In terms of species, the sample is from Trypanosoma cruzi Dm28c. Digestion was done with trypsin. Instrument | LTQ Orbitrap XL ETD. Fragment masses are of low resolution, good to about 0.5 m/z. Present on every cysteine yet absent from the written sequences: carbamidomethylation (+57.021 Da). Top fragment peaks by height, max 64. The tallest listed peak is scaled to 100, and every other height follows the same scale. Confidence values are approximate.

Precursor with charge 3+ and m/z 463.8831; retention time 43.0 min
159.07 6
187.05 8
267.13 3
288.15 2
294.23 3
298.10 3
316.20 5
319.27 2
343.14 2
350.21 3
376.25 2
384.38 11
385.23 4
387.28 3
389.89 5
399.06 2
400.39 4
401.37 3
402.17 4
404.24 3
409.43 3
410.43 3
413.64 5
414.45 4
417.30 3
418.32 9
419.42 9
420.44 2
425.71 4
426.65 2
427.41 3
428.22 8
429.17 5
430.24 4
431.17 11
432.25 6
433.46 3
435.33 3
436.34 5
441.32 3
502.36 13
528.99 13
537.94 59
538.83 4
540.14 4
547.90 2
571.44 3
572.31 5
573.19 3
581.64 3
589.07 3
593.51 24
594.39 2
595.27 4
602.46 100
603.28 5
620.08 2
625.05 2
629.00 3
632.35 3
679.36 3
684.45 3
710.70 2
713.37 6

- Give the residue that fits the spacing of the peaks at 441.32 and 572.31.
  Observed 130.99, residue mass 131.04, matched to methionine (M).

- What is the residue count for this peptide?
  Number of residues: 12.

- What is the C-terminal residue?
  Lysine, written K.

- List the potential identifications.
  #1 DAEASKDTMFFK - 0.99

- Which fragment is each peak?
  602.46 is y10^2+ or b6 | 537.94 is y9^2+ | 593.51 is y10-H2O^2+ | 502.36 is y8^2+ | 528.99 is y9-H2O^2+ | 187.05 is b2 | 316.20 is b3 | 572.31 is y4 | 441.32 is y3 | 387.28 is b4 | 294.23 is y2

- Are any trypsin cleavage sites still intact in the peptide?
  Missed cleavages: 1; C-terminal to K6.

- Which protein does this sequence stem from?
  Uncharacterized protein (TCDM_07430, V5AUM8), residues 201 to 212.

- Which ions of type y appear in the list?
  y2, y3, y4, y8 and y9.